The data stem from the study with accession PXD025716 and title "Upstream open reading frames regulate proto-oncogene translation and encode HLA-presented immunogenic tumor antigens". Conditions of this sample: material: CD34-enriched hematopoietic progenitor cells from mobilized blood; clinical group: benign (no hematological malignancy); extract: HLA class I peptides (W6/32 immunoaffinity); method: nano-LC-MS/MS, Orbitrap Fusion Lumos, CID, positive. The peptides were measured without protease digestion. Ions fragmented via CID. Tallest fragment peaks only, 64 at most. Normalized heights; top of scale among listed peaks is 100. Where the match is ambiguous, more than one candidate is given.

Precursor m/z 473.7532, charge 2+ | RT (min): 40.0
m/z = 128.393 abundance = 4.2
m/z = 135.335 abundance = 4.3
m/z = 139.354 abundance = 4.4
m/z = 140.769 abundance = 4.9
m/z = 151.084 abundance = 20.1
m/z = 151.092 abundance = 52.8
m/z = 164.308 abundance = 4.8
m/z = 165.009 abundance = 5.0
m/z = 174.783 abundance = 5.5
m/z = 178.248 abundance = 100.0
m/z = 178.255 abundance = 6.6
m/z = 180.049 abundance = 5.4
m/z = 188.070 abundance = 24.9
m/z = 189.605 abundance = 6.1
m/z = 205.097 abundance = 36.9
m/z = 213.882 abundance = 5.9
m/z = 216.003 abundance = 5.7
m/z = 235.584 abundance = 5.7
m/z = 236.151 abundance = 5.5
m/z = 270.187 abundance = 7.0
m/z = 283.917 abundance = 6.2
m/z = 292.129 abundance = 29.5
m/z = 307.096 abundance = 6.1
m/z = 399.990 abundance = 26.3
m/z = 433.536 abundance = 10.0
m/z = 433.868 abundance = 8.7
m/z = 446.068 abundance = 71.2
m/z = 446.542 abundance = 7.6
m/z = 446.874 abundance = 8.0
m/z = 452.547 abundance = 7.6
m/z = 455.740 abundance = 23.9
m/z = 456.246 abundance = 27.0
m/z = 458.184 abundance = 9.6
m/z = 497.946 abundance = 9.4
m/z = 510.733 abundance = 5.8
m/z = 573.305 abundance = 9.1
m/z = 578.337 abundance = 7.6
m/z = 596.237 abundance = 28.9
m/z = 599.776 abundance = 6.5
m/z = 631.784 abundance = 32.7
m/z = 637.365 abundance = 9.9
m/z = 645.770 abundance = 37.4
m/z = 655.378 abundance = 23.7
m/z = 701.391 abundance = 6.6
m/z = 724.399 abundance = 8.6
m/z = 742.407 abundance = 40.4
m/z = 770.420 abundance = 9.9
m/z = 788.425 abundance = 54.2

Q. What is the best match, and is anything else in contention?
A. SASKPLASW [near certain, 99%]

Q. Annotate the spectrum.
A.
205.10  y1
292.13  y2
573.31  y5
701.39  y6
788.43  y7
655.38  b7
742.41  b8
770.42  y7-H2O
637.37  b7-H2O
724.40  b8-H2O

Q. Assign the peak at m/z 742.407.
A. The peak at m/z 742.407 is assigned to b8, which represents the first 8 residues (SASKPLAS), charge 1+.

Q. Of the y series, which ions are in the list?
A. y1, y2, y5, y6 and y7.

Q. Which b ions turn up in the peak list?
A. b7 and b8.